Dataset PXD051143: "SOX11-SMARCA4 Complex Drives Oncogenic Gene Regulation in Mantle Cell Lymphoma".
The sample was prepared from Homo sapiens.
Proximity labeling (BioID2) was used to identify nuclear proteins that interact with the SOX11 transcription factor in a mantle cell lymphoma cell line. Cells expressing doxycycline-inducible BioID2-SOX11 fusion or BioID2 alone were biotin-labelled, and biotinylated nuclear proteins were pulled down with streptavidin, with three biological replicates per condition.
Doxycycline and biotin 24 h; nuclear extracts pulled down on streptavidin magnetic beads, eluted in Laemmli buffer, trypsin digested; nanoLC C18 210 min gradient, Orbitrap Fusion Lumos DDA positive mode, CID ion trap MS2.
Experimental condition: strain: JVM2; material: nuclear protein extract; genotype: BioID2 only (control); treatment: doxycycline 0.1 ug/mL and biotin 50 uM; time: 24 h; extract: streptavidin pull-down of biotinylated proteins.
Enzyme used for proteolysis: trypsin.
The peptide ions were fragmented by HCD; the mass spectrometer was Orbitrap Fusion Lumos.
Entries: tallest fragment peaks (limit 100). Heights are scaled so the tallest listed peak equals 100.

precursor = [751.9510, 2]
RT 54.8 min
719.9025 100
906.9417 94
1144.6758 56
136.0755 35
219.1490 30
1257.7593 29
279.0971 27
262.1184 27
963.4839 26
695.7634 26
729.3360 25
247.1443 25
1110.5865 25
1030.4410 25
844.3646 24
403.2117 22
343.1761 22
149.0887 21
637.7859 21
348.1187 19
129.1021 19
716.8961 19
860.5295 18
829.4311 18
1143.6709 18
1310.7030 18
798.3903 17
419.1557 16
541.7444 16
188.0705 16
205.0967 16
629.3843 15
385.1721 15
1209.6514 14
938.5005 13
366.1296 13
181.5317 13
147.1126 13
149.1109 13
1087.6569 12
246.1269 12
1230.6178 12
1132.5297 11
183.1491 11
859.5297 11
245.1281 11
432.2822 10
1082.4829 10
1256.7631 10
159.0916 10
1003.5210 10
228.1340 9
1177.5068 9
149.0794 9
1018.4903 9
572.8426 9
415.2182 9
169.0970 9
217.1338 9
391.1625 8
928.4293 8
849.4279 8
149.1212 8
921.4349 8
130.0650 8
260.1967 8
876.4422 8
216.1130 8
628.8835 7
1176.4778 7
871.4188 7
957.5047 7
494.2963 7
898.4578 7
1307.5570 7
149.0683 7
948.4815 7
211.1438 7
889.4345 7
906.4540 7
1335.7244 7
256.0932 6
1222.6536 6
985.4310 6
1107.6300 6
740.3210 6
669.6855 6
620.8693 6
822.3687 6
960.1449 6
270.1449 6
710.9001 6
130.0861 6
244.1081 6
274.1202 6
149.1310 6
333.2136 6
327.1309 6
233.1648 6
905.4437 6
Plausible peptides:
- VFIGNLNTLVVK[Carboxymethyl]K (0.40)
Measured neutral mass: 1501.887 Da
Peaks accounted for:
147.1126  y1
333.2136  y2
432.2822  y3
859.5297  y7
1143.6709  y10
1256.7631  y11
628.8835  y11++
247.1443  b2
129.1021  y1-H2O
130.0861  y1-NH3
219.1490  a2